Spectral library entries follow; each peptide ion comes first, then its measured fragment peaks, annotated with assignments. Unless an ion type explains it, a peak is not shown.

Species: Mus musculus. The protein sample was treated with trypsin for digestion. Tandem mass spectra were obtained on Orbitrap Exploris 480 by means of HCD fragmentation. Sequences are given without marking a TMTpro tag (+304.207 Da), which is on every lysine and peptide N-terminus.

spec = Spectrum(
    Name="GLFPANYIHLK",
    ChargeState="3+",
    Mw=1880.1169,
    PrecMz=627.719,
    masses=np.array([120.082, 136.077, 141.103, 169.099, 223.157, 251.153, 283.143, 305.216, 351.238, 362.239, 446.207, 447.329, 451.324, 475.324, 559.293, 564.409, 594.399, 622.394, 630.381, 630.882, 701.469, 762.491, 790.486, 814.555, 876.534, 904.530, 1039.600, 1067.594, 1068.597, 1180.681, 1259.761]),
    heights=np.array([206, 566, 34, 54, 122, 126, 271, 77, 129, 88, 70, 59, 548, 347, 20, 513, 140, 999, 23, 27, 351, 35, 181, 69, 52, 361, 39, 138, 151, 53, 22]),
    annotation=["immonium F", "immonium Y", "internal PA-28", "internal PA", "internal IH-28", "internal IH", "internal PAN", "whole tag", "y3^2", "b1", "internal PANY", "a2", "y1", "b2", "internal PANYI", "y2", "a3", "b3", "y8^2", "y8^2 13C", "y3", "a5", "b5", "y4", "a6", "b6", "a7", "b7", "b7 13C", "b8", "y8"]
)
Match confidence: 99%

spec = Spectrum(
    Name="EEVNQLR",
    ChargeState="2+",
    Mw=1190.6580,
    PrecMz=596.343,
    masses=np.array([158.094, 175.121, 271.179, 288.206, 305.217, 342.181, 356.196, 399.238, 416.265, 434.261, 513.283, 530.309, 563.305, 629.378, 634.380, 662.374, 758.423, 776.417, 876.483, 904.478]),
    heights=np.array([310, 999, 94, 112, 110, 54, 66, 62, 66, 163, 197, 120, 568, 424, 54, 436, 387, 349, 81, 256]),
    annotation=["y1-17", "y1", "y2-17", "y2", "whole tag", "internal VNQ", "internal NQL", "y3-17", "y3", "b1", "y4-17", "y4", "b2", "y5", "a3", "b3", "y6", "b4", "a5", "b5"]
)
Match confidence: 99%

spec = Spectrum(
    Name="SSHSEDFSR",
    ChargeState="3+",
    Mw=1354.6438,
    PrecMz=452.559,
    masses=np.array([120.082, 158.094, 175.120, 189.088, 197.105, 217.084, 225.100, 235.110, 245.079, 245.127, 262.154, 263.105, 299.670, 305.216, 308.675, 314.101, 332.112, 343.187, 352.192, 364.256, 391.213, 392.196, 392.249, 409.223, 430.192, 439.197, 446.556, 461.272, 465.223, 469.172, 474.228, 479.283, 507.225, 524.251, 588.348, 635.284, 653.294, 722.316, 740.327, 859.377, 877.388, 946.409, 964.422]),
    heights=np.array([230, 156, 423, 82, 79, 81, 146, 108, 44, 209, 102, 52, 52, 61, 193, 34, 154, 80, 69, 39, 37, 63, 436, 659, 70, 71, 61, 321, 36, 32, 123, 893, 45, 367, 31, 104, 331, 128, 999, 58, 106, 47, 81]),
    annotation=["immonium F", "y1-17", "y1", "internal SE-28", "internal SH-28", "internal SE", "internal SH", "internal FS", "internal ED", "y2-17", "y2", "internal DF", "b3-18^2", "whole tag", "b3^2", "internal SED-18", "internal SED", "b4-18^2", "b4^2", "a1", "y3-18", "y3-17", "b1", "y3", "y7-18^2", "y7^2", "parent-18^3", "b2-18", "b6-18^2", "internal HSED", "b6^2", "b2", "y4-17", "y4", "a3", "y5-18", "y5", "y6-18", "y6", "y7-18", "y7", "y8-18", "y8"]
)
Match confidence: 99%